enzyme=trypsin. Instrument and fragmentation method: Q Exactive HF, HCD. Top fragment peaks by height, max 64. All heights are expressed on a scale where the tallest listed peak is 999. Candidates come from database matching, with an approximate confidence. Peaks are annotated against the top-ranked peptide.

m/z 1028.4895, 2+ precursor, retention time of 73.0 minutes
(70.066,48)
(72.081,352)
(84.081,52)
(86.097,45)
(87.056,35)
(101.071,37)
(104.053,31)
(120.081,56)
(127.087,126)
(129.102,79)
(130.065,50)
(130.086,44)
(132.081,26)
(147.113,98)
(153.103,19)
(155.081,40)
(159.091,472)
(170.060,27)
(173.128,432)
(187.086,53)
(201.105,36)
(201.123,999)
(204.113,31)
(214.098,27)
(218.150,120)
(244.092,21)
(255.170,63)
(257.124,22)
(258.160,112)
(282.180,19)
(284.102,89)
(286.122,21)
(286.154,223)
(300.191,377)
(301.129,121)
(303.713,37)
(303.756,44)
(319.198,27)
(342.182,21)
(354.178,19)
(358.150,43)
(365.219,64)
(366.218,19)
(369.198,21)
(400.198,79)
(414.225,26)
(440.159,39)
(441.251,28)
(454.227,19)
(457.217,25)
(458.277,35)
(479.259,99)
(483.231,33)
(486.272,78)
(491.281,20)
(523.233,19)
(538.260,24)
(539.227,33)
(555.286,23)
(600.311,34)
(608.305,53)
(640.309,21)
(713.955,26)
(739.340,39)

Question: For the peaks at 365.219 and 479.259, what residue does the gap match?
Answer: The two peaks differ by 114.040; this matches asparagine (N), residue mass 114.043.

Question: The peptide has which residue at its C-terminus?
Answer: K = lysine.

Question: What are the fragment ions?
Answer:
ion	m/z
y1 +K	147.113
y2 +A	218.150
y3 +F	365.219
y4 +N	479.259
y5 +E	608.305
y6 +M	739.340
b2 +TV	201.123
b3 +V	300.191
b4 +W	486.272
b5 +N	600.311
y1-H2O	129.102
y1-NH3	130.086
b3-H2O	282.180
b6-NH3	640.309
a2	173.128
a4	458.277
int(GP-CO)	127.087
int(GP)	155.081
int(EN)	244.092
int(VW-CO)	258.160
int(GPM)	286.122
int(VW)	286.154
int(WN)	301.129
int(WNG)	358.150
int(VWN)	400.198
int(VWNG)	457.217
imm P	70.066
imm V	72.081
imm K-NH3	84.081
imm N	87.056
imm M	104.053
imm F	120.081
imm W	159.091

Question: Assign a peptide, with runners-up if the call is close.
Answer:
* TVVWNGPMGVFEMENFAK | 99%

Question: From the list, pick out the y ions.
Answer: y1, y2, y3, y4, y5 and y6.

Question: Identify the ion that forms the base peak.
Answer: At m/z 201.123 the ion is b2, which denotes the first 2 residues (TV), charge 1+.